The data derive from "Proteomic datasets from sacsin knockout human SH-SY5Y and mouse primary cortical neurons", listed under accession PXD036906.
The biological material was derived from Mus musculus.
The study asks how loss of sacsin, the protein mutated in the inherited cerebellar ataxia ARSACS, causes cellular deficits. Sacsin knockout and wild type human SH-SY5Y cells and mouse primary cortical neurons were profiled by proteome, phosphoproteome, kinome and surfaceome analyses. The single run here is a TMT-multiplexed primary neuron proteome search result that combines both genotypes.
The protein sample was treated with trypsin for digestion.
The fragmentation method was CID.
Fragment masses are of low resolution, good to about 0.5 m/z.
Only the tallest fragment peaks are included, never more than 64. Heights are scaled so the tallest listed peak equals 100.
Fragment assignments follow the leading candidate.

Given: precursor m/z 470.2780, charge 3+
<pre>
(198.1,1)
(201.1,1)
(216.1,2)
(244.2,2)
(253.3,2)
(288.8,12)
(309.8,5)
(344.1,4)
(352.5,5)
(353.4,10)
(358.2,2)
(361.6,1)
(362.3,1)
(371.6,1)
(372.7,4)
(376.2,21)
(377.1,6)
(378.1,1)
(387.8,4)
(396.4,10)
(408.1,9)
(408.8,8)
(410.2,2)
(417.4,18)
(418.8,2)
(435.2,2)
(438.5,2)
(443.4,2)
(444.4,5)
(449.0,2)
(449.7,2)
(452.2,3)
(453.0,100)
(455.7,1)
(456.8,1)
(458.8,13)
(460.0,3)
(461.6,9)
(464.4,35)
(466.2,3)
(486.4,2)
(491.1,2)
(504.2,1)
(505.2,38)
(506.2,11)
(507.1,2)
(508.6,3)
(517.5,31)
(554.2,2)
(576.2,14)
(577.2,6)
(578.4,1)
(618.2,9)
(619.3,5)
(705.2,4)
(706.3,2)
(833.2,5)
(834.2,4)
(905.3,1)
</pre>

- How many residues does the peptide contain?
  A total of 8 residues.

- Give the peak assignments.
  453.0	b6²⁺
505.2	y2
464.4	p-H2O³⁺
517.5	b7²⁺
376.2	y1
417.4	b5²⁺
576.2	y3
288.8	y3²⁺
506.2	y2 M+1
396.4	y5²⁺
353.4	b4²⁺
408.1	b5-H2O²⁺
618.2	b3
377.1	y1 M+1
577.2	y3 M+1
833.2	b5
352.5	y4²⁺
705.2	b4
706.3	b4 M+1

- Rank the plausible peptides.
  [TMT6plex]-QLFSQAEK[TMT6plex] [confident, 99%]

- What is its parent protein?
  Leucine zipper transcription factor-like protein 1 (Lztfl1, Q9JHQ5), residues 86 to 93.

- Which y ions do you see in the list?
  y1, y2, y3, y4 and y5.

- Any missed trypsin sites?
  It has none.